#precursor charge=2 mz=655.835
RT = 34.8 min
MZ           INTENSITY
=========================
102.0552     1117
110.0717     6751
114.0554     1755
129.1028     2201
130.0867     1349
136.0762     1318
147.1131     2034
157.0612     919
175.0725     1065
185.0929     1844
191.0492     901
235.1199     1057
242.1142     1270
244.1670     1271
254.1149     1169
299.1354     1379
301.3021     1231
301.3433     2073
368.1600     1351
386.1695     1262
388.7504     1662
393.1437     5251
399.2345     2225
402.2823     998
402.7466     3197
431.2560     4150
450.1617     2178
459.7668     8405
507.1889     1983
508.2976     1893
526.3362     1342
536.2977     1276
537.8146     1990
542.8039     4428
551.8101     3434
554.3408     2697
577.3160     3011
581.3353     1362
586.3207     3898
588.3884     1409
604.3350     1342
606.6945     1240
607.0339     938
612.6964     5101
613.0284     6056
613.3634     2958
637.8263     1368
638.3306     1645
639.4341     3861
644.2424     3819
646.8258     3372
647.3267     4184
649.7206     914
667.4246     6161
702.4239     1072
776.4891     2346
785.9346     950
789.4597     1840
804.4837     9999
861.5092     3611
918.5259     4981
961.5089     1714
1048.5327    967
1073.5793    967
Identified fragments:
mz,ion
804.4837,b7
459.7668,b9²⁺
110.0717,immonium H
667.4246,b6
393.1437,y4
918.5259,b9
542.8039,b11-H2O²⁺
647.3267,parent-NH3²⁺
431.2560,b8²⁺
586.3207,b12-H2O²⁺
639.4341,a6
644.2424,y7
861.5092,b8
551.8101,b11²⁺
646.8258,parent-H2O²⁺
402.7466,b7²⁺
554.3408,b5
776.4891,a7
450.1617,y5
507.1889,y6
508.2976,b10²⁺
185.0929,internal-PS
299.1354,internal-GGPS
242.1142,internal-GPS
175.0725,internal-SS
157.0612,internal-SS-H2O
191.0492,y2-H2O
Peptide matches:
#1 RVLGQLHGGPSSC, 99%
Modified residues: none
Theoretical neutral mass: 1309.6561 Da
Intensity explained: 61%
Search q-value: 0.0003
Precursor neutral mass: 1309.655 Da
Peptide ends: one end was not made by the enzyme
Residues the ladder does not order: R1-Q5, S12-C13

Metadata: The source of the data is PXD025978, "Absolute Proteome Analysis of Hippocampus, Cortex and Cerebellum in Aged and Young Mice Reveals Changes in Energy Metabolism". Source organism: Mus musculus. Experimental condition: strain: C57BL/10J; extract: SDS lysate, MED FASP LysC and trypsin digest. The proteins underwent trypsin digestion. Note that the data were acquired on Q Exactive HF with HCD fragmentation.